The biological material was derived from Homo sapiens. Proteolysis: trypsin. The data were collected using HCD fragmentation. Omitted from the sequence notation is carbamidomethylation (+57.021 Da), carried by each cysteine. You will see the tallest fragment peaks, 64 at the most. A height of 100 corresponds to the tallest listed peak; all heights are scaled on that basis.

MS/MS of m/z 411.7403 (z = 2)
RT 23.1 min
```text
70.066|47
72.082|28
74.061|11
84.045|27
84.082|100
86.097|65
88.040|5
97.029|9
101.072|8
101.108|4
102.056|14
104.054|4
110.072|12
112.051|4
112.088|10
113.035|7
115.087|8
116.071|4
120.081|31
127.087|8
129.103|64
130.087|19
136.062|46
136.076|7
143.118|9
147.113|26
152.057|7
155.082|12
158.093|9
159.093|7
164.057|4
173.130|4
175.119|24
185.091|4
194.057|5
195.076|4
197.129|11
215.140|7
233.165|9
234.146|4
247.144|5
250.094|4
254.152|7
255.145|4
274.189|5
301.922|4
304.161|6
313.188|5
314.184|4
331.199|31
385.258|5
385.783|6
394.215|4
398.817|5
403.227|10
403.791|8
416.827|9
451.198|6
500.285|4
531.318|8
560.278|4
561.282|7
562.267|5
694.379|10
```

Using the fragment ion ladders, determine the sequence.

The precursor at m/z 411.7403 with charge 2+ has a neutral mass of 821.466 Da.

Series: y; read from: C-terminus; start: water plus a proton (19.018):
y1 147.113: +128.095 = K
y2 234.146: +87.033 = S
y3 331.199: +97.053 = P
y5 531.318: +200.119 = a gap consistent with L/I + S, or T + V
y6 694.379: +163.061 = Y
The whole peptide (MH+) lies 128.09 above the last y ion, matching K

These singly charged ions give only part of the sequence: KY(200.119 Da)PSK.

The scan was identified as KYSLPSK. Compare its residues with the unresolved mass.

200.119 = SL (calculated 200.116)
Total: 821.465 Da calculated, 821.466 Da from the precursor.

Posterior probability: 0.99
Annotation: 70.07 -> imm(P), 84.08 -> imm(K-NH3), 86.10 -> imm(L/I), 101.11 -> a(1), 129.10 -> y(1)-H2O, 130.09 -> y(1)-NH3, 136.08 -> imm(Y), 147.11 -> y(1), 234.15 -> y(2), 313.19 -> y(3)-H2O, 331.20 -> y(3), 403.23 -> precursor-NH3²⁺, 531.32 -> y(5), 694.38 -> y(6)